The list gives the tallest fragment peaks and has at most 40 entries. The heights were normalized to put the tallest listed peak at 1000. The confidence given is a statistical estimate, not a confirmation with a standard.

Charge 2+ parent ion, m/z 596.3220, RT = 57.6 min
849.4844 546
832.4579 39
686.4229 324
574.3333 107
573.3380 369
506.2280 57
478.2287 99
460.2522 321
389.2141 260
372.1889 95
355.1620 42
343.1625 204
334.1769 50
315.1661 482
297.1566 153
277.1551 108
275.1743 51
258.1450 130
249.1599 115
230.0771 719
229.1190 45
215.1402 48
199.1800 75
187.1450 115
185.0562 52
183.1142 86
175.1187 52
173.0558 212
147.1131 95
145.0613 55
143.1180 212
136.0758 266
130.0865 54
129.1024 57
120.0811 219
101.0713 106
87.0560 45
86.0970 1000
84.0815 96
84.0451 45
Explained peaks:
ion	m/z
y1 +K	147.1131
y2 +Q	275.1743
y3 +N	389.2141
y4 +A	460.2522
y5 +L	573.3380
y6 +L	686.4229
y7 +Y	849.4844
b2 +N[+0.9840]G	173.0558
b3 +G	230.0771
b4 +I	343.1625
b5 +Y	506.2280
y1-H2O	129.1024
y1-NH3	130.0865
y2-NH3	258.1450
y3-NH3	372.1889
y7-NH3	832.4579
a2	145.0613
a4	315.1661
a5	478.2287
int IY-CO	249.1599
int IY	277.1551
int GIY	334.1769
imm. Q-NH3	84.0451
imm. K-NH3	84.0815
imm. L/I	86.0970
imm. N	87.0560
imm. Q	101.0713
imm. Y	136.0758
Match: N[+0.9840]GGIYLLANQK - almost certain
PTMs: deamidation on N1
Elemental formula: C53H86N14O17
Share of listed intensity explained: 83%
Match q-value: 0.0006
From protein: Glutamine-dependent NAD(+) synthetase (NADSYN1, Q6IA69)
Species: Homo sapiens
Order not shown by the fragments: N1-G2

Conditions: Species of origin: Homo sapiens. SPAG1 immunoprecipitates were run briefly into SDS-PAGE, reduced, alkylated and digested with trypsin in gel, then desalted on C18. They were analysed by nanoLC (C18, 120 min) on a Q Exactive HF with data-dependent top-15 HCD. Proteins were digested with trypsin. Acquisition: HCD on Q Exactive HF.